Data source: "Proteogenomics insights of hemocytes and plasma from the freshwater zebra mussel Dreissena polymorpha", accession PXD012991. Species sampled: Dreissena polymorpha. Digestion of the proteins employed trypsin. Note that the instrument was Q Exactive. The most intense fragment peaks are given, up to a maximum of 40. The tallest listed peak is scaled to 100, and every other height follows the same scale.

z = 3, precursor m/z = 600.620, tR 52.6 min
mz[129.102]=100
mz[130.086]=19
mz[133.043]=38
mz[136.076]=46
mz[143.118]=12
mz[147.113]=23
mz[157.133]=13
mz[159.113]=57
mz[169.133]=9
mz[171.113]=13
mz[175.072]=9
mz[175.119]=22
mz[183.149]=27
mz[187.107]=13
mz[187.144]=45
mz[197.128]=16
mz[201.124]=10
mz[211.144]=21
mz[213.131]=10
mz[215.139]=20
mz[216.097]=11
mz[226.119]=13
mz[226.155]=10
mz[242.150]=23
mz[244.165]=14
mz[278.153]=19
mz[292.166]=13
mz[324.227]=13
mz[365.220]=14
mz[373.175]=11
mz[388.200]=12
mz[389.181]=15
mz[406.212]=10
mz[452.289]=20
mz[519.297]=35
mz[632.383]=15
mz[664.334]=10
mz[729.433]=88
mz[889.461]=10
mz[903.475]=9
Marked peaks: 129.102 = y1-H2O; 130.086 = y1-NH3; 133.043 = C(cam) immonium; 136.076 = Y immonium; 147.113 = y1; 278.153 = y2; 292.166 = b2; 324.227 = internal-PIL; 365.220 = y6++; 373.175 = internal-LGSD; 388.200 = y3-H2O; 389.181 = y3-NH3; 406.212 = y3; 452.289 = internal-PILQ; 519.297 = y4; 632.383 = y5; 664.334 = b6; 729.433 = y6; 889.461 = y7
Interpretation: YKLGSDC[Carbamidomethyl]SC[Carbamidomethyl]PILQMK, very strong
PTMs: carbamidomethylation on C7 and carbamidomethylation on C9
Formula: C76H126N20O24S3
Bonds covered: 9 of 14
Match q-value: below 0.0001
Protein: Uncharacterized protein (DPMN_108189, A0A9D4QKP6)
Location: 921-935
Measured neutral mass: 1798.838 Da